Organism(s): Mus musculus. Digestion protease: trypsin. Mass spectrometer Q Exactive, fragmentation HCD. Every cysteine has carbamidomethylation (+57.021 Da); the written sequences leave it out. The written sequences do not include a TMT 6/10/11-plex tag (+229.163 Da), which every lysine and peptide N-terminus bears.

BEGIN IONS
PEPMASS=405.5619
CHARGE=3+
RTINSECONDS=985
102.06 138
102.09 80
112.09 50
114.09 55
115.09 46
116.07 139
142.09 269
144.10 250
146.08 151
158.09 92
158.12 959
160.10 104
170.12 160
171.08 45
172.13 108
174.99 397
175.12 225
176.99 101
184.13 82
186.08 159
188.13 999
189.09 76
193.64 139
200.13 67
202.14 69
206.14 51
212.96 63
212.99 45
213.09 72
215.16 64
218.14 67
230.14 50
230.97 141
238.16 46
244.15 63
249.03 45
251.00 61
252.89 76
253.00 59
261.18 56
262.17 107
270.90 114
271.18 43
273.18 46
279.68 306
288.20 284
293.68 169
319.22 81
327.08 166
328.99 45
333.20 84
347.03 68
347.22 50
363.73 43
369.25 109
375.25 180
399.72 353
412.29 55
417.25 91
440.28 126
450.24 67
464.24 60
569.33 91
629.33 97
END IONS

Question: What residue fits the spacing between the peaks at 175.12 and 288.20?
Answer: Spacing 113.08 -> leucine or isoleucine (L/I), residue mass 113.08.

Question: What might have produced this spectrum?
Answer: RAEPDELR
Chance of being right: 99%

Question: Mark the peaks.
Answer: y1 175.12 | y2 288.20 | y3 417.25 | y5 629.33 | b1^2 193.64 | b3^2 293.68 | b5^2 399.72 | b6^2 464.24 | y1-NH3 158.09 | y2-NH3 271.18 | b2-NH3 440.28 | b3-NH3 569.33 | b4-H2O^2 333.20 | imm. E 102.06 | imm. R-NH3 112.09

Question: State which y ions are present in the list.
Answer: y1, y2, y3 and y5.

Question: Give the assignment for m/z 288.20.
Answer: The peak at m/z 288.20 is y2: the last 2 residues (LR), charge 1+.